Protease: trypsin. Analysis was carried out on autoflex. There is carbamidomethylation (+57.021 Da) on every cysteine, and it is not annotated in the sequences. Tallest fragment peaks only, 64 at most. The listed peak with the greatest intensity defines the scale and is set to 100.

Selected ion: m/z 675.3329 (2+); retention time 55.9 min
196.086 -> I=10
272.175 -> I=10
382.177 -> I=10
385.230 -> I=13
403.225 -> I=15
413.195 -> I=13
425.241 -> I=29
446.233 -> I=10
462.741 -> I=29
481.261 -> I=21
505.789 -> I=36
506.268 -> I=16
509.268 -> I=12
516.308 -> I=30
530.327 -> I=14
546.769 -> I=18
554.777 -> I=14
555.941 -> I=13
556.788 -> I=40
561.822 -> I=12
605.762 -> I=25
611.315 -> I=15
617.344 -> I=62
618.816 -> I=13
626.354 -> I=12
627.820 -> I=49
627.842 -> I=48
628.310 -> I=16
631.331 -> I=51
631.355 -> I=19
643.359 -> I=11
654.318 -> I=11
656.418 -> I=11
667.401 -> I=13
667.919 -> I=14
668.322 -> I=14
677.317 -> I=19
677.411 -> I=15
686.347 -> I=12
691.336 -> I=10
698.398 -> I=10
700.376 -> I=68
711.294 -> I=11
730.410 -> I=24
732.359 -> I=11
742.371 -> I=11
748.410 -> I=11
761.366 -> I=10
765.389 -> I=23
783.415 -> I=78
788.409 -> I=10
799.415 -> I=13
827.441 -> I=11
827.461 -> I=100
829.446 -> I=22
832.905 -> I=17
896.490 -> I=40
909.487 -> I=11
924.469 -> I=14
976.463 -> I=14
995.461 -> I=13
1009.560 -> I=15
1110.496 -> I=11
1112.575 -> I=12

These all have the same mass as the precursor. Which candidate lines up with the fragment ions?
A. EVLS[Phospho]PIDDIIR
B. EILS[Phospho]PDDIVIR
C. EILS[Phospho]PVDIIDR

It's C: EILS[Phospho]PVDIIDR. Matched b and y ions per candidate: 2 for A, 2 for B and 5 for C.

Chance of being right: 0.99
Explained peaks: {"403.225": "y_3 +IDR", "516.308": "y_4 +I", "631.331": "y_5 +D", "730.410": "y_6 +V", "827.461": "y_7 +P", "896.490": "y_8-H3PO4", "976.463": "y_8-H2O", "1009.560": "y_9-H3PO4", "561.822": "y_10-H3PO4²⁺", "425.241": "b_4-H3PO4", "626.354": "precursor-H3PO4²⁺"}